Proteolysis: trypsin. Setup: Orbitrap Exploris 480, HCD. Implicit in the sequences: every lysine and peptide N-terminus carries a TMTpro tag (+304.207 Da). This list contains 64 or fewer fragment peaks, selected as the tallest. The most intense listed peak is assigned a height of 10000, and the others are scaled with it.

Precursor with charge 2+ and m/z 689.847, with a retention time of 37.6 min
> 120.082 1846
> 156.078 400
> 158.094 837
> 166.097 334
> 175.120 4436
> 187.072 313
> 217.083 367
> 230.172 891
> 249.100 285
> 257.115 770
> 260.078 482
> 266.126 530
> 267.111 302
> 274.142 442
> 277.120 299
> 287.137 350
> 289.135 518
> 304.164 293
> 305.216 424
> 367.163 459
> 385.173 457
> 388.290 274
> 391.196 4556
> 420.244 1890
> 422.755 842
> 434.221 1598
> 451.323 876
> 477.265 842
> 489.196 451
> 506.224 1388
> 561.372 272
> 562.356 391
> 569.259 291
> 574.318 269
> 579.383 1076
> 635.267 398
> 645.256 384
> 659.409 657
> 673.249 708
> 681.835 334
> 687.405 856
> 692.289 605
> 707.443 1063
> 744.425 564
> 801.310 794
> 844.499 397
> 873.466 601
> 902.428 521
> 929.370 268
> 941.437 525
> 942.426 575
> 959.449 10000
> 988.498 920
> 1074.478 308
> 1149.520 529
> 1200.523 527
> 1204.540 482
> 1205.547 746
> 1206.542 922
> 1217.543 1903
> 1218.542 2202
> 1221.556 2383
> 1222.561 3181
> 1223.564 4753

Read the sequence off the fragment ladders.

With m/z 689.847 and charge 2+, the precursor has a neutral mass of 1377.679 Da.

y ladder as read from the C-terminus, with water plus a proton (19.018) as the base:
y1 175.120: +156.102 = R
y2 304.164: +129.044 = E
y3 391.196: +87.032 = S
y4 506.224: +115.028 = D
y5 635.267: +129.043 = E
y6 692.289: +57.022 = G
y8 902.428: +210.139 = a gap (could be L/I + P, in either order)
y9 959.449: +57.021 = G
Remainder from the last y ion to MH+: 419.24 = D with the terminal +304.21

b-ion ladder, read starting at the N-terminus, from a single proton (1.007):
b1 420.244: +419.237 = D with the terminal +304.21
b2 477.265: +57.021 = G
b3 574.318: +97.053 = P
b4 687.405: +113.087 = L/I
b5 744.425: +57.020 = G
b6 873.466: +129.041 = E
b7 988.498: +115.032 = D
What is left from the last b ion to MH+ less water: 372.18 = tentatively W + W

Match: DGPLGEDSER, calculated mass 1377.670 Da. These steps cannot tell L from I.

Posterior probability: 0.99
Ion assignments: 175.120 = y1 | 304.164 = y2 | 391.196 = y3 | 506.224 = y4 | 635.267 = y5 | 692.289 = y6 | 902.428 = y8 | 959.449 = y9 | 420.244 = b1 | 477.265 = b2 | 574.318 = b3 | 687.405 = b4 | 744.425 = b5 | 873.466 = b6 | 988.498 = b7 | 158.094 = y1-NH3 | 287.137 = y2-NH3 | 489.196 = y4-NH3 | 941.437 = y9-H2O | 942.426 = y9-NH3 | 659.409 = a4 | 187.072 = int. GE | 217.083 = int. SE | 305.216 = cleaved tag